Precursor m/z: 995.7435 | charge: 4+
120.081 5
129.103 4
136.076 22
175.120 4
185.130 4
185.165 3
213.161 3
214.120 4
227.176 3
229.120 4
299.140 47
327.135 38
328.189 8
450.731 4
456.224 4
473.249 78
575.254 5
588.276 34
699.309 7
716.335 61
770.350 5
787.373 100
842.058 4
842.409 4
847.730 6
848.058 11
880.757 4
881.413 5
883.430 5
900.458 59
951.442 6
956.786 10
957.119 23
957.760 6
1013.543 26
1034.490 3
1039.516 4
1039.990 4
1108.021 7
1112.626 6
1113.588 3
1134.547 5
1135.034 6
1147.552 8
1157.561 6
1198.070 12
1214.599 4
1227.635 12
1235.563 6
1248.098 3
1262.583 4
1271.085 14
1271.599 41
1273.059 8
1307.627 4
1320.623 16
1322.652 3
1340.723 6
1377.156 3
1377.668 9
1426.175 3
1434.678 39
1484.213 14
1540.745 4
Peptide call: YYFTSESVTEGHPDKVADQISDAVLDVLLAQDPNSR
Posterior probability: 90%
Mods: none | Elemental formula: C174H267N45O62 | Share of listed intensity explained: 83% | Backbone bonds with an ion: 15 of 35 | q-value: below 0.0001 | Stretches of unproven order: F3-T4, S5-I20, S21-D22, P33-S35
Fragment annotation: 175.120 y1, 473.249 y4, 588.276 y5, 716.335 y6, 787.373 y7, 900.458 y8, 450.731 y8²⁺, 1013.543 y9, 1112.626 y10, 1227.635 y11, 1340.723 y12, 327.135 b2, 575.254 b4, 1134.547 b20²⁺, 1235.563 b22²⁺, 1271.085 b23²⁺, 847.730 b23³⁺, 1320.623 b24²⁺, 880.757 b24³⁺, 1377.156 b25²⁺, 1434.678 b26²⁺, 956.786 b26³⁺, 1484.213 b27²⁺, 1540.745 b28²⁺, 456.224 y4-NH3, 699.309 y6-NH3, 770.350 y7-NH3, 883.430 y8-NH3, 1262.583 b23-NH3²⁺, 1426.175 b26-NH3²⁺, 299.140 a2, 185.130 internal LA, 185.165 internal VL-CO, 213.161 internal VL, 227.176 internal LL, 229.120 internal LD, 328.189 internal VLD, 120.081 imm F, 136.076 imm Y, 848.058 b23³⁺+i, 957.119 b26³⁺+i, 1377.668 b25²⁺+i

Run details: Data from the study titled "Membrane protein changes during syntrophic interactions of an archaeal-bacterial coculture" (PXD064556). Species in the dataset: Nitratidesulfovibrio vulgaris str. Hildenborough and Methanococcus maripaludis S2. Protease used: trypsin. Setup: Orbitrap Exploris 480, HCD.